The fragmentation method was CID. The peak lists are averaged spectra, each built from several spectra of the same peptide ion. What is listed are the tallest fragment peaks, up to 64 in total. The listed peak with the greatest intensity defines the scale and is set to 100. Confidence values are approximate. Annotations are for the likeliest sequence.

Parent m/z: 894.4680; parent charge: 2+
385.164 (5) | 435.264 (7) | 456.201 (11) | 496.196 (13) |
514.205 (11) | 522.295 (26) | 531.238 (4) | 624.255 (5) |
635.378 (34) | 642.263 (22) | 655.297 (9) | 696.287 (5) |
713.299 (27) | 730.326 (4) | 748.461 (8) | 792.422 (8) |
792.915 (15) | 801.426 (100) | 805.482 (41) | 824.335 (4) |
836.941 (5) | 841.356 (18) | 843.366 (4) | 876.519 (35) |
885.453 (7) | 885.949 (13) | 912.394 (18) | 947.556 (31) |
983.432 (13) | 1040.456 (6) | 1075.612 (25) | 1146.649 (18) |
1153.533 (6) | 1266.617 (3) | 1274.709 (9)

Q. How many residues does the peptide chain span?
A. Length: 17 residues.

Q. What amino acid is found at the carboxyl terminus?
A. R, arginine.

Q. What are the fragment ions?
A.
435.264 → y3 +FLR
522.295 → y4 +S
635.378 → y5 +L
748.461 → y6 +I
805.482 → y7 +G
876.519 → y8 +A
947.556 → y9 +A
1075.612 → y10 +Q
1146.649 → y11 +A
1274.709 → y12 +Q
801.426 → y15^2 +PTE
836.941 → y16^2 +A
385.164 → b4
514.205 → b5 +E
642.263 → b6 +Q
713.299 → b7 +A
841.356 → b8 +Q
912.394 → b9 +A
983.432 → b10 +A
1040.456 → b11 +G
1153.533 → b12 +I
1266.617 → b13 +L
792.422 → y15-H2O^2
792.915 → y15-NH3^2
496.196 → b5-H2O
624.255 → b6-H2O
824.335 → b8-NH3
885.453 → precursor-H2O^2
885.949 → precursor-NH3^2
456.201 → internal PTEQ
655.297 → internal PTEQAQ

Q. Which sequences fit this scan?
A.
  DAPTEQAQAAGILSFLR (0.99)

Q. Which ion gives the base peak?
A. At m/z 801.426 the ion is y15^2, which denotes the last 15 residues (PTEQAQAAGILSFLR), charge 2+.

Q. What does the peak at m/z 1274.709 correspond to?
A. The ion observed at m/z 1274.709 is y12. It represents the last 12 residues (QAQAAGILSFLR), charge 1+.

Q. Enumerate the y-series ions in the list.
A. y3, y4, y5, y6, y7, y8, y9, y10, y11, y12, y15 and y16.